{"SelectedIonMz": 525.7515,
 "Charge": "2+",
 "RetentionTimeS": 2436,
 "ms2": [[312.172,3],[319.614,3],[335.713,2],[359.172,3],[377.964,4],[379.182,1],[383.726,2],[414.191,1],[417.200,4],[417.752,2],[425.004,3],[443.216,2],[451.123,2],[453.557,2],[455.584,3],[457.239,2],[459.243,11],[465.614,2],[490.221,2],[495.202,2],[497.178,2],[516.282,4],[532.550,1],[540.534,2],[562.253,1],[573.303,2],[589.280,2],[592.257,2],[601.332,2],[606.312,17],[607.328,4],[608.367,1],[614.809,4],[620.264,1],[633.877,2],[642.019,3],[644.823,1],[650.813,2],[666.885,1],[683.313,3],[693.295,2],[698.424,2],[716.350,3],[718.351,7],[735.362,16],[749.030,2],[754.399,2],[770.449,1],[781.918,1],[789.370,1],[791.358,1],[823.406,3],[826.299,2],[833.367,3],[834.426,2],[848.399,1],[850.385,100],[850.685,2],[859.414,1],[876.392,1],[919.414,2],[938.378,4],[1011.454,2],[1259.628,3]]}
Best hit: SLDEFFHR, very high, 99%
Modified residues: none
Precursor mass error: -4.4 ppm
Share of listed intensity explained: 56%
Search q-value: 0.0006
Observed mass: 1049.488 Da
Labelled peaks: 312.17 -> y2 | 359.17 -> y5-H2O²⁺ | 459.24 -> y3 | 589.28 -> y4-NH3 | 592.26 -> b5 | 606.31 -> y4 | 735.36 -> y5 | 833.37 -> y6-NH3 | 850.39 -> y6 | 876.39 -> b7

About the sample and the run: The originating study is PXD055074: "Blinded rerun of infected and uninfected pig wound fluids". The sample originates from Sus scrofa domesticus. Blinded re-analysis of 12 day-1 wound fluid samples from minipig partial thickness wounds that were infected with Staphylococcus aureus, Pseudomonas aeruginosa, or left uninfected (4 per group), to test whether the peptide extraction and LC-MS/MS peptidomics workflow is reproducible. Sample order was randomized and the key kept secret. The sample: material: wound fluid from dressing; time: 24 hours post infection (day 1); extract: endogenous peptides (30 kDa filtrate). Protease: trypsin. MS instrument: timsTOF HT.